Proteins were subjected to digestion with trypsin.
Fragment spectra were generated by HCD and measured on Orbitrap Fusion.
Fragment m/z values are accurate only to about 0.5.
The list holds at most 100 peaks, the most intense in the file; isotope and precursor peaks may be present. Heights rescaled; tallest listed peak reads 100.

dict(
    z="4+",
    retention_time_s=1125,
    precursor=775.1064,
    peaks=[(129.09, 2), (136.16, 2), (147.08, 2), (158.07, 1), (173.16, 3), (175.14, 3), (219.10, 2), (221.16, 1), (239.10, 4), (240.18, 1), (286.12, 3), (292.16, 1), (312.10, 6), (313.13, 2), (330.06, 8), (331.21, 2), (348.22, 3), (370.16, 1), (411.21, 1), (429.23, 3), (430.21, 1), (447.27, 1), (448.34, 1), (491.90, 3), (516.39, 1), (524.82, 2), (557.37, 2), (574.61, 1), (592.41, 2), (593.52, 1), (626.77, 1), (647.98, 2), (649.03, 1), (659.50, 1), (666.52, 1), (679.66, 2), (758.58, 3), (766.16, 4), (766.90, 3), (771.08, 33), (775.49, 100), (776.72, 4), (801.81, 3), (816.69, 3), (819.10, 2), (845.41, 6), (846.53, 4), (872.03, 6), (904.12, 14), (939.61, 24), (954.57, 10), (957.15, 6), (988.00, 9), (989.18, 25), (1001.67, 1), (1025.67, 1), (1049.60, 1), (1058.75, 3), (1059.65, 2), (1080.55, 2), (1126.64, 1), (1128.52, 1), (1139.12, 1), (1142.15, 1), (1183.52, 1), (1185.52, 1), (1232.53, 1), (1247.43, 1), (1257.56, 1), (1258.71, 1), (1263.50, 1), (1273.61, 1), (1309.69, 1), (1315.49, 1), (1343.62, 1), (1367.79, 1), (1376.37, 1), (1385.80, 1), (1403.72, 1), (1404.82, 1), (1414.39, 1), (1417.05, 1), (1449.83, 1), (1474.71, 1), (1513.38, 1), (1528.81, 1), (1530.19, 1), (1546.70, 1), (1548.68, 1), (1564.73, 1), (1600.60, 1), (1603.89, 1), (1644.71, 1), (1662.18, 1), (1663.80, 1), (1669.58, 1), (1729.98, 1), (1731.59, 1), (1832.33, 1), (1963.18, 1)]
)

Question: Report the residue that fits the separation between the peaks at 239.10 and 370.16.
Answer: The difference is 131.06, which corresponds to methionine (M), residue mass 131.04.

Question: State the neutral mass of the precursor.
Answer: Neutral mass = 4 × (m/z − 1.00728) = 3096.396 Da.

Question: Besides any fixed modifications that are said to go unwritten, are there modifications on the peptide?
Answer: Nope.

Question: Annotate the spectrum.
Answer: 158.07 [y1-NH3], 175.14 [y1], 221.16 [b2-H2O], 239.10 [b2], 312.10 [y2], 370.16 [b3], 491.90 [y10 2+], 524.82 [b10 2+], 557.37 [y5], 574.61 [b11 2+], 592.41 [y12 2+], 647.98 [b12 2+], 766.16 [y15 2+], 816.69 [y16 2+], 845.41 [y9], 846.53 [y9 isotope], 904.12 [y27-H2O 3+], 1001.67 [b19 2+], 1025.67 [y20 2+], 1049.60 [b20-H2O 2+], 1058.75 [b20 2+], 1183.52 [y12]

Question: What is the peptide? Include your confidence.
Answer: HTMHVGRGGDVFGDTSFLSNHGGSSGSTHR
Estimated probability: 99%
Other possibilities: nothing close

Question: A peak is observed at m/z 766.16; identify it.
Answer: It is y15 2+ at m/z 766.16: the last 15 residues (SFLSNHGGSSGSTHR), charge 2+.

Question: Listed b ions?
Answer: b2, b3, b10, b11, b12, b19 and b20.